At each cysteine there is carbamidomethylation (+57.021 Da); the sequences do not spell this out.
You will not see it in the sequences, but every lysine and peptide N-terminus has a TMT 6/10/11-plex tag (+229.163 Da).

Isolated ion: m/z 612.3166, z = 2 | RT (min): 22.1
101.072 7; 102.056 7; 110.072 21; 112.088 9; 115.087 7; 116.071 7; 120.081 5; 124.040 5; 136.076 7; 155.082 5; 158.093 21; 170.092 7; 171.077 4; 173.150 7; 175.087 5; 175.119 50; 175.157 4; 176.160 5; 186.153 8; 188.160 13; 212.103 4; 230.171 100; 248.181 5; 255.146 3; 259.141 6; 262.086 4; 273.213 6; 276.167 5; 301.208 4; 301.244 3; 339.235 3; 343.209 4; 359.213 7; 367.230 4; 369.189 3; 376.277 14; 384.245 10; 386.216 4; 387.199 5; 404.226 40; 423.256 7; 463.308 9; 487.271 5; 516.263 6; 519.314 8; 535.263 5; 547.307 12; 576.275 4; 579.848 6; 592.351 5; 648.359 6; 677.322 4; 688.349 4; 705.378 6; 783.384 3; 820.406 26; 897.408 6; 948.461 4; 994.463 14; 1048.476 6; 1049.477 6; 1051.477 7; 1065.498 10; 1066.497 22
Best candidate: PGYTGDQTR (confidence 0.99)
Elemental formula: C49[13C]4H83N14[15N]O18
Theoretical neutral mass: 1222.6145 Da
Precursor mass error: +3.4 ppm
Explained intensity: 54%
From protein: Thrombospondin-4 (Thbs4, Q9Z1T2)
Precursor neutral mass: 1222.619 Da
Order not fixed by the main ion series: none
Peak assignments:
ion	m/z
imm. Q	101.07
imm. R-NH3	112.09
imm. Y	136.08
y1-NH3	158.09
y1	175.12
cleaved tag	230.17
y2-NH3	259.14
y2	276.17
b2	384.25
y3-H2O	386.22
y3-NH3	387.20
y3	404.23
a3	519.31
b3	547.31
y5	576.28
b4	648.36
y6	677.32
b5	705.38
b6	820.41
y8	897.41
b7	948.46

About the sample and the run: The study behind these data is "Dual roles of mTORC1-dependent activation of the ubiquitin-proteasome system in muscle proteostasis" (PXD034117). This one is from Mus musculus. Experimental condition: material: skeletal muscle. Enzyme used for proteolysis: trypsin. Instrument: Q Exactive HF.